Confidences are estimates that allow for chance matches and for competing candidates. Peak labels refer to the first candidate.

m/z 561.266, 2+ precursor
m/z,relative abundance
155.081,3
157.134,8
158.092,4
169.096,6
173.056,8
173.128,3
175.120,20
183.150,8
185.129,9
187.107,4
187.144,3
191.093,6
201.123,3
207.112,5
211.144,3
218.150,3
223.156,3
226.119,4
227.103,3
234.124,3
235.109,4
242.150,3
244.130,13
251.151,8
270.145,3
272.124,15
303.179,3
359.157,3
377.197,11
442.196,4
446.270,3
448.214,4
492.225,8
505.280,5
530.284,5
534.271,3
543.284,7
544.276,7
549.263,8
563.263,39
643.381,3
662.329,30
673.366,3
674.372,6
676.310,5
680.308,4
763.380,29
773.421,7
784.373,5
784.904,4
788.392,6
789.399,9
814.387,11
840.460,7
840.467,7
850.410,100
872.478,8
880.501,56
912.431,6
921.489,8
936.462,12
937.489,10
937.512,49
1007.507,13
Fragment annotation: 175.120 [y1 +R] | 377.197 [y3 +MA] | 492.225 [y4 +D] | 563.263 [y5 +A] | 662.329 [y6 +V] | 763.380 [y7 +T] | 850.410 [y8 +S] | 173.056 [b2 +DG] | 272.124 [b3 +V] | 359.157 [b4 +S] | 158.092 [y1-NH3] | 442.196 [b5-H2O] | 244.130 [a3] | 169.096 [int. VS-H2O] | 173.128 [int. TV-CO] | 187.107 [int. VS] | 201.123 [int. TV]
Candidate sequences:
* DGVSTVADMAR (prob. 0.99)
PTMs: none; Elemental formula: C44H76N14O18S; Protein: Penicillin-binding protein 4 (pbpE1, A0ABY3Z6U0); Position in protein: 148-158; Precursor neutral mass: 1120.517 Da; Order not fixed by the main ion series: D1-G2, M9-A10

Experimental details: Species sampled: Streptomyces rimosus subsp. rimosus. Digestion: trypsin. The mass spectrometer used for acquisition was Q Exactive HF. Fragment m/z values are singly charged equivalents where a charge could be assigned, and as recorded otherwise.